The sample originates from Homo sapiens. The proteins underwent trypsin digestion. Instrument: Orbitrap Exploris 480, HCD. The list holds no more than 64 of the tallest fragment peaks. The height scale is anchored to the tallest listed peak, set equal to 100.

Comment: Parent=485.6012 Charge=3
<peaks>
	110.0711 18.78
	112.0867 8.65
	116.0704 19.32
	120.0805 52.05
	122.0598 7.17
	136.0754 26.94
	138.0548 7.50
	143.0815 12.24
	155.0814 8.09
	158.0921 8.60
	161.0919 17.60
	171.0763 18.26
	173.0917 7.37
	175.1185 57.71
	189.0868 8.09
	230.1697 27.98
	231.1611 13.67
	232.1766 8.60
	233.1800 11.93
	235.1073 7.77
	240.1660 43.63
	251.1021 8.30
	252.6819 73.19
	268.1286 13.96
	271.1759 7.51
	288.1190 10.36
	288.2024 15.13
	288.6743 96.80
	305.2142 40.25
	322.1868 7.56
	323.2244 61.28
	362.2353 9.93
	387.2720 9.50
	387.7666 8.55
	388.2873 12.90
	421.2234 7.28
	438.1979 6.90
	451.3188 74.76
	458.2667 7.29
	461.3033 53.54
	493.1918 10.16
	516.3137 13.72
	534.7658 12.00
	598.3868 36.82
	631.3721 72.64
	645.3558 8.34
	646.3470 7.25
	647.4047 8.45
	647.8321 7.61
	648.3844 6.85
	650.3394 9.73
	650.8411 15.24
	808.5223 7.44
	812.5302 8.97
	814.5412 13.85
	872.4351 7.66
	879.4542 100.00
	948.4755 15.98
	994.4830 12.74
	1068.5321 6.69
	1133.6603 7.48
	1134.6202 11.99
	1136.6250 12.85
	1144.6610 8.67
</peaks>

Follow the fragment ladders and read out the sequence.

For precursor m/z 485.6012 and charge 3+: neutral mass 1453.782 Da.

The y series is read from the C-terminus and starts from water plus a proton (19.018):
y1 175.1185: +156.1007 = R
y2 288.2024: +113.0839 = L/I
y3 387.2720: +99.0696 = V
y4 516.3137: +129.0417 = E
y5 645.3558: +129.0421 = maybe E
y7 879.4542: +234.0984 = a gap, perhaps A + Y, or F + S, or H + P
y8 994.4830: +115.0288 = D
From the final y ion to the whole peptide (MH+): 460.31 = R with the terminal +304.21

From these steps alone: (+304.21)-RD{234.0984}{129.0421}EVLR. Mass does not tell L from I, so L stands for either.

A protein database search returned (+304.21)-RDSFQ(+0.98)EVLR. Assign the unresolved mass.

234.0984 = SF (calculated 234.100)
129.0421 = Q(+0.98) (calculated 129.043)
The whole peptide comes to 1453.785 Da, against 1453.782 measured.

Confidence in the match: 99%
Explained peaks: 175.1185 (y_1 +R), 288.2024 (y_2 +L), 387.2720 (y_3 +V), 516.3137 (y_4 +E), 645.3558 (y_5 +Q(+0.98)), 879.4542 (y_7 +SF), 994.4830 (y_8 +D), 231.1611 (b_1 2+ +(+304.21)-R), 288.6743 (b_2 2+ +D), 1068.5321 (b_6), 534.7658 (b_6 2+), 158.0921 (y_1-NH3), 271.1759 (y_2-NH3), 646.3470 (b_3-NH3), 493.1918 (internal-SFQ(+0.98)E), 112.0867 (imm(R-NH3)), 120.0805 (imm(F)), 305.2142 (cleaved tag)